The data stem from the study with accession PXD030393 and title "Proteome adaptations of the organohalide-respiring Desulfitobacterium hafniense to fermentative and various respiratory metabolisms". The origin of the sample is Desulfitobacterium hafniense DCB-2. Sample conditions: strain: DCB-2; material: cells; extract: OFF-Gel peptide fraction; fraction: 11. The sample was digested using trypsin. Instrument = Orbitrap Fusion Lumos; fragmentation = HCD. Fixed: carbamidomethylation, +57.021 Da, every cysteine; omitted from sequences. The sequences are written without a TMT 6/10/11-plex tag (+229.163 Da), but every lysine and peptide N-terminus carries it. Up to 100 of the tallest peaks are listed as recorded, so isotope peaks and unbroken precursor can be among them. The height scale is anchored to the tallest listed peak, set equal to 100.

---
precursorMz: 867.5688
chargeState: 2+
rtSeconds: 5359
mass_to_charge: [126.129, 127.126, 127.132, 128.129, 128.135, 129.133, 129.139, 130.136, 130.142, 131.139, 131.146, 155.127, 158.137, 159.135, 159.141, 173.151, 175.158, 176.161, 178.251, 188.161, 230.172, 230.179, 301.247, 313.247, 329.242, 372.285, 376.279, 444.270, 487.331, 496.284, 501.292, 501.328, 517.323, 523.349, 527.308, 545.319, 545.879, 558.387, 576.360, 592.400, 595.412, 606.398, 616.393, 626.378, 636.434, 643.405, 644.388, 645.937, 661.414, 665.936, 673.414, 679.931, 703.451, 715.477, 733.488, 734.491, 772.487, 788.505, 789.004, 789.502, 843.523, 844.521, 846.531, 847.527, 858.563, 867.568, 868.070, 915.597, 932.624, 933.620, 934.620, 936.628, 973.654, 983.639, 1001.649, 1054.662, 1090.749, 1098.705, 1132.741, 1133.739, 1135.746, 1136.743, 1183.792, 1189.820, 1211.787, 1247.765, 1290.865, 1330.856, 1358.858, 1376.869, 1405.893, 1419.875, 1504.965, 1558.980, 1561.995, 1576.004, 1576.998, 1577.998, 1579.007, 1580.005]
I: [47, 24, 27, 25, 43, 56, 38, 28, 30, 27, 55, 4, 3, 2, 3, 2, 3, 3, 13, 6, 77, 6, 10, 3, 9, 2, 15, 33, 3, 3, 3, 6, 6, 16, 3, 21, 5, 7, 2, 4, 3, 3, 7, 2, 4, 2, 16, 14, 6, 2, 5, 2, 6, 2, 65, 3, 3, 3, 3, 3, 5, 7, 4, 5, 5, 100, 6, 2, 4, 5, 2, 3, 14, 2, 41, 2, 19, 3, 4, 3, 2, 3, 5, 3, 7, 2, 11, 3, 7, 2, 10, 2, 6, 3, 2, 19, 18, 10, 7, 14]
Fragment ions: 867.568 (parent++); 230.172 (whole tag); 733.488 (y4); 129.133 (tag reporter); 131.146 (tag reporter); 126.129 (tag reporter); 128.135 (tag reporter); 1001.649 (b5); 129.139 (tag reporter); 444.270 (b2); 130.142 (tag reporter); 130.136 (tag reporter); 131.139 (tag reporter); 127.132 (tag reporter); 128.129 (tag reporter); 127.126 (tag reporter); 545.319 (b3); 1090.749 (y5); 644.388 (b4); 523.349 (y2); 376.279 (y1); 973.654 (a5); 645.937 (y7++); 1290.865 (y7); 1405.893 (y8); 301.247 (a1); 329.242 (b1); 616.393 (a4); 1211.787 (b7); 1358.858 (b8); 558.387 (TVK internal); 501.328 (b5++); 703.451 (y8++); 868.070 (parent++ isotope); 517.323 (a3); 673.414 (DTVK internal); 1183.792 (a7); 545.879 (y5++); 858.563 (parent-H2O++); 636.434 (y3); 1330.856 (a8); 1189.820 (y6); 606.398 (b7++); 734.491 (y4 isotope); 595.412 (y6++); 527.308 (b3-H2O); 1098.705 (b6); 715.477 (y4-H2O); 983.639 (b5-H2O); 626.378 (b4-H2O); 679.931 (b8++)
Likeliest peptide: VDTVKPLFK (99%)
Elemental formula: C74[13C]12H143N14[15N]3O19
Backbone bonds with an ion: 8 of 8
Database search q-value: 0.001
Protein match: Glutamate--tRNA ligase (gltX, Q250Q8)
Residues: 423-431
Protein's organism: Desulfitobacterium hafniense
Order not fixed by the main ion series: none